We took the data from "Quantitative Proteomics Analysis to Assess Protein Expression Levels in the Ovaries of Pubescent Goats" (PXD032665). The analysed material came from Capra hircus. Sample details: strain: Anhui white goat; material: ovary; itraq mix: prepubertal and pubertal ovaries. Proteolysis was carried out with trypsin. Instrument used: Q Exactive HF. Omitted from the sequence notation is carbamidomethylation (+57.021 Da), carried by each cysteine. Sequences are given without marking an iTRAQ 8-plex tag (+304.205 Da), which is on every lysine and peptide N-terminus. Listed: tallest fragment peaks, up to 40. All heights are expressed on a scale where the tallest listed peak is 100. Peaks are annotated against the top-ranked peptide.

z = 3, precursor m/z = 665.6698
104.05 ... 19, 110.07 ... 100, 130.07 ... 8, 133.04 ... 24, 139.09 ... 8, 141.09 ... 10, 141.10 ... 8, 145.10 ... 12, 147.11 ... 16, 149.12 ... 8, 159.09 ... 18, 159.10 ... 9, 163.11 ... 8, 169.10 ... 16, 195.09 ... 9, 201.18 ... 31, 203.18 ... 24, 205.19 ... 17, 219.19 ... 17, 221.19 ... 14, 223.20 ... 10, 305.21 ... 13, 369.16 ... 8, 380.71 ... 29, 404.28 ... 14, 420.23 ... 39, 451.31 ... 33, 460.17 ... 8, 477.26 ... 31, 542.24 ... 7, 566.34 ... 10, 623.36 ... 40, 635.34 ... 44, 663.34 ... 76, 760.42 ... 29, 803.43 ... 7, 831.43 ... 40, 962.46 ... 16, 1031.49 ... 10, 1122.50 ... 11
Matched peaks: y1 +K (451.31) | y2 +D (566.34) | y3 +G (623.36) | y4 +H (760.42) | y4^2 (380.71) | b1 +D (420.23) | b2 +G (477.26) | b3 +W (663.34) | b5 +PA (831.43) | b6 +M (962.46) | b7 +C (1122.50) | a3 (635.34) | a5 (803.43) | internal-PA-CO (141.10) | internal-PA (169.10) | internal-HG (195.09) | internal-PAMC (460.17) | imm M (104.05) | imm H (110.07) | imm C(cam) (133.04) | imm W (159.09) | cleaved tag (305.21)
Sequences that fit:
* DGWPAMCIHGDK [firm]
PTMs: only the fixed ones | Error: -4.4 ppm | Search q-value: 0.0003 | Residues the ladder does not order: P4-A5